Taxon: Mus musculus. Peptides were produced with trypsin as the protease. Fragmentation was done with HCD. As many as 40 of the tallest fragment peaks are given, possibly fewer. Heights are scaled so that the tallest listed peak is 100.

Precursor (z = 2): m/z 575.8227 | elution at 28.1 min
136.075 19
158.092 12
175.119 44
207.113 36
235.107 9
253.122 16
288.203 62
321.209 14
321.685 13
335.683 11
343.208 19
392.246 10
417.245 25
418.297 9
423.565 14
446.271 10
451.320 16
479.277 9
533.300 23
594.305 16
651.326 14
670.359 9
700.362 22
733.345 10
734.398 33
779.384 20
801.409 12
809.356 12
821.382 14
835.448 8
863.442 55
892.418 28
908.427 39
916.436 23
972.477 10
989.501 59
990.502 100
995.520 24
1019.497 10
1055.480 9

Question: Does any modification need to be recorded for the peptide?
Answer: Yes, namely a TMTpro tag on the N-terminus.

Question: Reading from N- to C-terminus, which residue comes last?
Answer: R, that is, arginine.

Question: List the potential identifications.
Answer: [TMTpro]-LSNDEIR [0.90]

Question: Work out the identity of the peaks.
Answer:
ion	m/z
y1	175.12
y2	288.20
y3	417.25
y6	733.35
b1	418.30
b4	734.40
b5	863.44
y1-NH3	158.09
a5	835.45

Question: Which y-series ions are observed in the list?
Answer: y1, y2, y3 and y6.

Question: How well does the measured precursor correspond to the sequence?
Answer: Error -0.5 ppm vs. calculated m/z 575.8230.

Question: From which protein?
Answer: Disheveled-associated activator of morphogenesis 2 (Daam2, Q80U19), residues 738 to 744.